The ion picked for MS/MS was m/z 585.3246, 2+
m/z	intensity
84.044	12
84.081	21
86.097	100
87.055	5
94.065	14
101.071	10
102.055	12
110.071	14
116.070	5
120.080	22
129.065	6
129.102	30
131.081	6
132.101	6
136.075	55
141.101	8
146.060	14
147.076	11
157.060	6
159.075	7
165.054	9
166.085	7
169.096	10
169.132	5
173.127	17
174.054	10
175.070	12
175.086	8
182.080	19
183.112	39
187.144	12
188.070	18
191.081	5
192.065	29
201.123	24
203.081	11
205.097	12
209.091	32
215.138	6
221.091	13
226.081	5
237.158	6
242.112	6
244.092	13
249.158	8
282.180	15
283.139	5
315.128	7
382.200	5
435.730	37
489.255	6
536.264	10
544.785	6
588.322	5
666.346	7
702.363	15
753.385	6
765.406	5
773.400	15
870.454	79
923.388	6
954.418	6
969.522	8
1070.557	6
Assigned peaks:
| m/z | ion |
|---|---|
| 205.10 | y1 +W |
| 489.26 | y3 +QR |
| 588.32 | y4 +V |
| 702.36 | y5 +N |
| 773.40 | y6 +A |
| 870.45 | y7 +P |
| 435.73 | y7++ |
| 969.52 | y8 +V |
| 201.12 | b2 +VT |
| 183.11 | b2-H2O |
| 282.18 | b3-H2O |
| 173.13 | a2 |
| 283.14 | int. PAN |
| 382.20 | int. VPAN |
| 84.04 | immonium Q-NH3 |
| 87.06 | immonium N |
| 101.07 | immonium Q |
Match: VTVPANVQRW
Conf.: secure, 99%
Not ruled out: none
Elemental formula: C53H84N16O14
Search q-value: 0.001
Taxon: Homo sapiens
Order not fixed by the main ion series: V1-T2, Q8-R9

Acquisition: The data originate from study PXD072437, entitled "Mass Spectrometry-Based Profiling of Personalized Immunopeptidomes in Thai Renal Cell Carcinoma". In terms of species, the sample is from Homo sapiens. Conditions of this sample: material: kidney tumour tissue; clinical group: renal cell carcinoma; extract: HLA class I immunopeptides (W6/32 immunoprecipitation); fraction: 3. Was there a digestion step? No, the peptides were measured without protease treatment. Measured on Q Exactive HF.